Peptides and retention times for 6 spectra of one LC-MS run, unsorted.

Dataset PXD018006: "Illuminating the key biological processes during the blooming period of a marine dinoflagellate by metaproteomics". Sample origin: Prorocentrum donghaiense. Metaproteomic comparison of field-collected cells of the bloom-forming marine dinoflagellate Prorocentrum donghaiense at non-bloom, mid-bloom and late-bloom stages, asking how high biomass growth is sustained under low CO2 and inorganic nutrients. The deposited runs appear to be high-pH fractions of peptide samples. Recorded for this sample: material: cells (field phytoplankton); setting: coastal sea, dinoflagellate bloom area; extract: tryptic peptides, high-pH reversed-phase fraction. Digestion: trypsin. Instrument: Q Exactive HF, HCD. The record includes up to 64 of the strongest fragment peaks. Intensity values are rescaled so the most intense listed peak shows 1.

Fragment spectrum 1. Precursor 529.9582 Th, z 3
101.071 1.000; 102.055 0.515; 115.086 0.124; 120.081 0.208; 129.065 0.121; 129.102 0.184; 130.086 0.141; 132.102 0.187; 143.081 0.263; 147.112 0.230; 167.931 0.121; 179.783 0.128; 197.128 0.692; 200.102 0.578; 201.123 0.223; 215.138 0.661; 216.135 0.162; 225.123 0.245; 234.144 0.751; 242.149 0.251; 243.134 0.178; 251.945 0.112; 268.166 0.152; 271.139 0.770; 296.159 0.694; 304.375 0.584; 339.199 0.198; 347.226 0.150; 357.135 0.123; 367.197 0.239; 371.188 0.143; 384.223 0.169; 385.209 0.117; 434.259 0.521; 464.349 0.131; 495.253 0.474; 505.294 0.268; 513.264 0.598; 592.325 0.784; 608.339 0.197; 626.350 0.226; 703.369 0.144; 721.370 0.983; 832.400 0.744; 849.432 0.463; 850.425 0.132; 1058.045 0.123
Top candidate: ELAAQILQESASLSK (prob. 0.99)
Ions assigned:
101.071,Q immonium
102.055,a1
115.086,int(AA-CO)
129.102,y1-H2O
130.086,y1-NH3
143.081,int(AA)
147.112,y1
200.102,int(AQ)
201.123,int(SL)
215.138,a2
216.135,y2-H2O
225.123,b2-H2O
234.144,y2
242.149,int(QI)
243.134,b2
271.139,int(AAQ)
296.159,b3-H2O
347.226,y3
367.197,b4-H2O
384.223,int(LAAQ)
385.209,b4
434.259,y4
495.253,b5-H2O
505.294,y5
513.264,b5
592.325,y6
608.339,b6-H2O
626.350,b6
703.369,y7-H2O
721.370,y7
832.400,y8-NH3
849.432,y8
RT: 43.5 min

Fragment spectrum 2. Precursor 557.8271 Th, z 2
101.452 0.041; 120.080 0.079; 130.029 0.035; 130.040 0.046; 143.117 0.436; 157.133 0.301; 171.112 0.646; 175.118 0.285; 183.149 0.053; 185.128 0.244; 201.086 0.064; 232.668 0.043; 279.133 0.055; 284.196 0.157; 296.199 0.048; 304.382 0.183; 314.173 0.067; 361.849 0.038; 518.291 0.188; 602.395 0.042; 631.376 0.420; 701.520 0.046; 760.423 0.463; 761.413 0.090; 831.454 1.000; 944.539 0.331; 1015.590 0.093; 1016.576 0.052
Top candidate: VAIAELTLER (prob. 0.99)
Ions assigned:
143.117,a2
157.133,int(AI-CO)
171.112,b2
175.118,y1
185.128,int(AI)
201.086,int(AE)
284.196,b3
314.173,int(IAE)
518.291,y4
631.376,y5
760.423,y6
831.454,y7
944.539,y8
RT: 35.6 min

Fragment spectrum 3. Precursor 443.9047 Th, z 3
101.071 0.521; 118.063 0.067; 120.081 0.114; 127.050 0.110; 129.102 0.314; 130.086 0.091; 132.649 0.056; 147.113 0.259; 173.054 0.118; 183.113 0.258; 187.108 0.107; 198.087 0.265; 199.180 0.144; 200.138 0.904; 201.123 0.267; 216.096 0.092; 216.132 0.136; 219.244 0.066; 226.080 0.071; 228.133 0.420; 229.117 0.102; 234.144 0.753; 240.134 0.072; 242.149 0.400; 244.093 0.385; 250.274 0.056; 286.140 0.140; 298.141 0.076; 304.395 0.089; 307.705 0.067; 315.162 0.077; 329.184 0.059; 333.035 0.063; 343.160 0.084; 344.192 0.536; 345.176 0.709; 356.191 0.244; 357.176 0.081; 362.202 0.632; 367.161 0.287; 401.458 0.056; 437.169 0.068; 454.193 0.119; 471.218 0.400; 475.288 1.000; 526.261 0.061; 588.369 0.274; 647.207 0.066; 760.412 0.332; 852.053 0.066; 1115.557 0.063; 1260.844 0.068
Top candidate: NLQDVGDLIQSK (prob. 0.99)
Ions assigned:
101.071,Q immonium
129.102,y1-H2O
130.086,y1-NH3
147.113,y1
173.054,int(GD)
198.087,int(QS-H2O)
200.138,a2
201.123,int(DL-CO)
216.096,int(QS)
216.132,y2-H2O
228.133,b2
229.117,int(DL)
234.144,y2
242.149,int(LQ)
244.093,int(QD)
286.140,int(GDL)
343.160,int(QDV)
344.192,y3-H2O
345.176,y3-NH3
356.191,b3
357.176,int(LQD)
362.202,y3
454.193,b4-NH3
471.218,b4
475.288,y4
588.369,y5
760.412,y7
RT: 35.0 min

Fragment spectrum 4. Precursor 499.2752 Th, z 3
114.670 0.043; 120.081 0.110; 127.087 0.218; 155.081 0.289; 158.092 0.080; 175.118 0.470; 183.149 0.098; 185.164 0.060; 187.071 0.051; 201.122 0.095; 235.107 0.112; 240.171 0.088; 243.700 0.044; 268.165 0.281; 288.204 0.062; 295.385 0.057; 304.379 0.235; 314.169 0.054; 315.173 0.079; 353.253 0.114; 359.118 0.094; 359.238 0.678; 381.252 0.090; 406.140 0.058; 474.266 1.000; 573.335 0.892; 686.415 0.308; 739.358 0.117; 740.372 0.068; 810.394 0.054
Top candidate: GPIIDQDALVDALR (prob. 0.99)
Ions assigned:
127.087,a2
155.081,b2
158.092,y1-NH3
175.118,y1
187.071,int(DA)
240.171,a3
268.165,b3
288.204,y2
353.253,a4
359.118,int(DQD)
359.238,y3
381.252,b4
474.266,y4
573.335,y5
686.415,y6
739.358,b7
810.394,b8
RT: 45.9 min

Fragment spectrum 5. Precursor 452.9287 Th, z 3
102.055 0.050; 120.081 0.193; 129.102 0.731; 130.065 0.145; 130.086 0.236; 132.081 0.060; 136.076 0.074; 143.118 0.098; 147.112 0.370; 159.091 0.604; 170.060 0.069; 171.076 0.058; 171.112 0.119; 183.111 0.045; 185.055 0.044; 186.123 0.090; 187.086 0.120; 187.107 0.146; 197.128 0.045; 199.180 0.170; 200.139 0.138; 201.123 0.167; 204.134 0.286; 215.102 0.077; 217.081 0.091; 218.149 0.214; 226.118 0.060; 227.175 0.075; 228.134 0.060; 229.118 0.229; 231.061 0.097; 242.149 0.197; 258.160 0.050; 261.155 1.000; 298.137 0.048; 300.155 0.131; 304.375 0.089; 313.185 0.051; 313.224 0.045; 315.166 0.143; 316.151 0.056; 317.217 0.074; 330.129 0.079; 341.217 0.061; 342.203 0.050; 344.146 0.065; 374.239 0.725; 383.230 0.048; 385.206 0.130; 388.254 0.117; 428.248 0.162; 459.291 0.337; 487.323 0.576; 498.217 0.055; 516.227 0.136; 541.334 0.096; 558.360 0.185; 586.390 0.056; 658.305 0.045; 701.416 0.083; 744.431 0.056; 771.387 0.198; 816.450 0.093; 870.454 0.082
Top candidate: AKDLIDDVLLGGK (prob. 0.99)
Ions assigned:
129.102,y1-H2O
130.086,y1-NH3
143.118,int(LG-CO)
147.112,y1
171.112,int(LG)
183.111,b2-NH3
186.123,y2-H2O
187.107,y2-NH3
199.180,int(LI-CO)
200.139,b2
201.123,int(DL-CO)
204.134,y2
215.102,int(DV)
227.175,int(LI)
228.134,int(LGG)
229.118,int(DL)
231.061,int(DD)
261.155,y3
298.137,b3-NH3
315.166,b3
330.129,int(DDV)
341.217,int(LLGG)
342.203,y7-H2O^2
344.146,int(IDD)
374.239,y4
428.248,b4
487.323,y5
541.334,b5
586.390,y6
701.416,y7
771.387,b7
816.450,y8
870.454,b8
RT: 44.2 min

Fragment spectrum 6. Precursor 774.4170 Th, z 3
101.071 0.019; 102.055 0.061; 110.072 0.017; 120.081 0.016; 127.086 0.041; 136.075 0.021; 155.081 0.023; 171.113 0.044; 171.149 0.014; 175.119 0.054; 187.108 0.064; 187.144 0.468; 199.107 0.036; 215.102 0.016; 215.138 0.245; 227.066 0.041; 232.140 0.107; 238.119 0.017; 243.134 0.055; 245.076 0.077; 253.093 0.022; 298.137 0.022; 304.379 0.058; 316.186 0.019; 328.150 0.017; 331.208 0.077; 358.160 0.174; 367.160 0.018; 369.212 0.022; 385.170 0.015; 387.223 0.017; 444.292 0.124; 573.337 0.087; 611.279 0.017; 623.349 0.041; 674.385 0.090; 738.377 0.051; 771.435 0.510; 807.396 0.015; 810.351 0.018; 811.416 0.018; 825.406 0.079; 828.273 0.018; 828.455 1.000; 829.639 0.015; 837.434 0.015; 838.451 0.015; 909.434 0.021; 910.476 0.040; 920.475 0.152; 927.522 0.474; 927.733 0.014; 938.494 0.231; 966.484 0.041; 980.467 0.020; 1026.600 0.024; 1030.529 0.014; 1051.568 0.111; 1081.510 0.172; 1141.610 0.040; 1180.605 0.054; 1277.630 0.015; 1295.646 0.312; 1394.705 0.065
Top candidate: TLTAVHDSILEDVVGPTEIVGR (prob. 0.99)
Ions assigned:
102.055,E immonium
110.072,H immonium
127.086,int(GP-CO)
155.081,int(GP)
171.113,int(AV)
175.119,y1
187.108,int(DV-CO)
187.144,a2
199.107,int(PT)
215.102,int(DV)
215.138,b2
227.066,int(ED-H2O)
232.140,y2
243.134,int(LE)
245.076,int(ED)
253.093,int(HD)
316.186,b3
328.150,int(PTE)
331.208,y3
358.160,int(LED)
369.212,b4-H2O
385.170,int(GPTE)
387.223,b4
444.292,y4
573.337,y5
623.349,b6
674.385,y6
738.377,b7
771.435,y7
807.396,b8-H2O
825.406,b8
828.455,y8
920.475,b9-H2O
927.522,y9
938.494,b9
1026.600,y10
1051.568,b10
1141.610,y11
1180.605,b11
1277.630,b12-H2O
1295.646,b12
1394.705,b13
RT: 46.8 min